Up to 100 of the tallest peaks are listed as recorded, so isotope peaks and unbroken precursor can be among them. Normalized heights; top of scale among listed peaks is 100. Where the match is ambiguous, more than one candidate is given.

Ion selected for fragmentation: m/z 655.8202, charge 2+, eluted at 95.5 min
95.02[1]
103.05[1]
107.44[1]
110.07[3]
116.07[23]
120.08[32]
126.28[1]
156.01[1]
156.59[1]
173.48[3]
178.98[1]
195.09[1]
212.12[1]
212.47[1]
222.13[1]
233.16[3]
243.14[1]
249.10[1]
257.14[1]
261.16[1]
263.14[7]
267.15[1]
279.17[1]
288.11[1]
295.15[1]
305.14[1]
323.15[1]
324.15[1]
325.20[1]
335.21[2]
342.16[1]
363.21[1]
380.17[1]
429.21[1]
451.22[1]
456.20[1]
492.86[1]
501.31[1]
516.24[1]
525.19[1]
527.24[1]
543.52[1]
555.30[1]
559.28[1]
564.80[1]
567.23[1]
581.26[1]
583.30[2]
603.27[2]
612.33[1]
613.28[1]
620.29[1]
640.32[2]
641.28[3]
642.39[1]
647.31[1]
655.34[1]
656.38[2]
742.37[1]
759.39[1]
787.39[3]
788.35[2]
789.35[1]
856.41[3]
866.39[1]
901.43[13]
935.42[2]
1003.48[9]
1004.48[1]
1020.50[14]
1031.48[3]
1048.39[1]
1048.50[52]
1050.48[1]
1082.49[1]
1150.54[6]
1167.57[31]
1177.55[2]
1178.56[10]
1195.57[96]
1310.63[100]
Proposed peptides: {"FLGQHGFNFFP": "98%"}
Mods: none; Monoisotopic mass: 1309.6244 Da; Precursor error: +1.1 ppm; Matched intensity: 85%; Bond coverage: 7 of 10; Residues whose order the peaks leave open: F1-L2, G3-H5
Assigned peaks: 110.07 imm H, 116.07 y1, 120.08 imm F, 195.09 int. HG, 233.16 a2, 261.16 b2, 263.14 y2, 267.15 int. FF-CO, 295.15 int. FF, 323.15 int. GQH, 324.15 int. GQH isotope, 342.16 int. HGF, 380.17 int. GQHG, 429.21 b4-NH3, 451.22 b8(2+), 456.20 int. HGFN, 516.24 b9-NH3(2+), 555.30 a5, 583.30 b5, 640.32 b6, 647.31 precursor-NH3(2+), 759.39 a7, 787.39 b7, 901.43 b8, 1020.50 a9, 1031.48 b9-NH3, 1048.50 b9, 1050.48 y9, 1167.57 a10, 1177.55 b10-H2O, 1195.57 b10, 1310.63 precursor

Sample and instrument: Taxonomy: Homo sapiens. Sample conditions: run type: fraction series; strain: SK-N-MC expressing HLA-A*02:01; material: cells; health: Ewing sarcoma; treatment: untreated; extract: HLA class I peptides (bb7.2 immunoprecipitation); fraction: 3. The peptides were measured without protease digestion. Which instrument? Orbitrap Fusion.